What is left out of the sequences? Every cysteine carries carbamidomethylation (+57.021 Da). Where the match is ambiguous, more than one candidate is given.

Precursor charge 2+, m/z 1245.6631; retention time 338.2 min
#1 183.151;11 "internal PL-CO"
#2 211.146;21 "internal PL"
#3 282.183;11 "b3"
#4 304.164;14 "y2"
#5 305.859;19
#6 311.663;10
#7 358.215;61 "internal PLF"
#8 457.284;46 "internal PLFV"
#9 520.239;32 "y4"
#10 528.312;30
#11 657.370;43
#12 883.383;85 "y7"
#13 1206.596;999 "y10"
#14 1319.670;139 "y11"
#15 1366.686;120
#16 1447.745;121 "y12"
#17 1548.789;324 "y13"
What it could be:
1) LAPLFVAETTQLPLLSFESEER, probability 0.90
Modified residues: none; Molecular formula: C114H180N26O36; Theoretical neutral mass: 2489.3054 Da; Matched intensity: 89%; From protein: Putative transmembrane protein (BN1205_054570, V4ZBY1); Location: 3277-3298; Species: Toxoplasma gondii; Observed mass: 2489.312 Da; Order not fixed by the main ion series: L1-P3, L4-T9, P13-L15, S16-E18, S19-E20, E21-R22

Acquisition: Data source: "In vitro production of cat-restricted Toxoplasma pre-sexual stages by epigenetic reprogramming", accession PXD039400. The study covers Homo sapiens and Toxoplasma gondii RH. The sample: strain: RH AP2XII-1 mAID / AP2XI-2 mAID; material: infected human foreskin fibroblast cells; genotype: AP2XII-1 and AP2XI-2 conditional double knockdown (auxin-inducible degron); treatment: indole-3-acetic acid (AP2 depletion); time: 48 h; medium: DMEM with 10% fetal bovine serum. Digestion of the proteins employed trypsin. The instrument used was Q Exactive HF.